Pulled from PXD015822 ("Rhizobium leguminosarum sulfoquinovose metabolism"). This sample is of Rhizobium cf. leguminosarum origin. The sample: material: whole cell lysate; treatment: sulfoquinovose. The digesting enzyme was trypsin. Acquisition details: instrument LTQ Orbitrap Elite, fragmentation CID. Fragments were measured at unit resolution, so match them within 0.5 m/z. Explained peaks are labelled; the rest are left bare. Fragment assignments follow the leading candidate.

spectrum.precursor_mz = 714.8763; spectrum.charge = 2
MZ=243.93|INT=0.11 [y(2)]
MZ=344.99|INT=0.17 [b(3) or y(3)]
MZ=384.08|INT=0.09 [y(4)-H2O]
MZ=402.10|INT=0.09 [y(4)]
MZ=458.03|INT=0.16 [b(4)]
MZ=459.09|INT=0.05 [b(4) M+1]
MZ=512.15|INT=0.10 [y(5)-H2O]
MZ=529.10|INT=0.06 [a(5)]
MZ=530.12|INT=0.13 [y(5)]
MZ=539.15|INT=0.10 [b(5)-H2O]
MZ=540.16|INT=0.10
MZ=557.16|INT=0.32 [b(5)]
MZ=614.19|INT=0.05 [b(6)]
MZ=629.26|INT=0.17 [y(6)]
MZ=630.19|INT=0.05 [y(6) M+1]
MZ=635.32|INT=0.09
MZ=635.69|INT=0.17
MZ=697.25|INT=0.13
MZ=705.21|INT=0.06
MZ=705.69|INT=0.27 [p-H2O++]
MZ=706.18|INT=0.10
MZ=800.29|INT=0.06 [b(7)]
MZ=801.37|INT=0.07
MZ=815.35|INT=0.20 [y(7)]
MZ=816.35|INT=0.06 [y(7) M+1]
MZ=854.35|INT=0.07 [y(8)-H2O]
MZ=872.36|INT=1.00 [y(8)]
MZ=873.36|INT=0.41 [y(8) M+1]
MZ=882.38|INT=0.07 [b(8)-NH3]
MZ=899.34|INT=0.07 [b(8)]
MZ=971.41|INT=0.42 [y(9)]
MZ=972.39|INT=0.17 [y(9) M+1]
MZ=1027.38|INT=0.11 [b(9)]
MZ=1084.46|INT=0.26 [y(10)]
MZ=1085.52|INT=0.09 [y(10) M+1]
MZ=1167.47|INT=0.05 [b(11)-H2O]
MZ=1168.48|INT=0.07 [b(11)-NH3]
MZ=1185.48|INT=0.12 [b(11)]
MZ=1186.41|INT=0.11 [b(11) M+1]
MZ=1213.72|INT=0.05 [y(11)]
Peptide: TNELVGWVQGTPK
Chance of being right: 99%
Formula: C64H101N17O20; Precursor error: -2.0 ppm; Intensity explained: 88%; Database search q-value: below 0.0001; Precursor neutral mass: 1427.738 Da; Residues the ladder does not order: T1-N2, G10-T11, P12-K13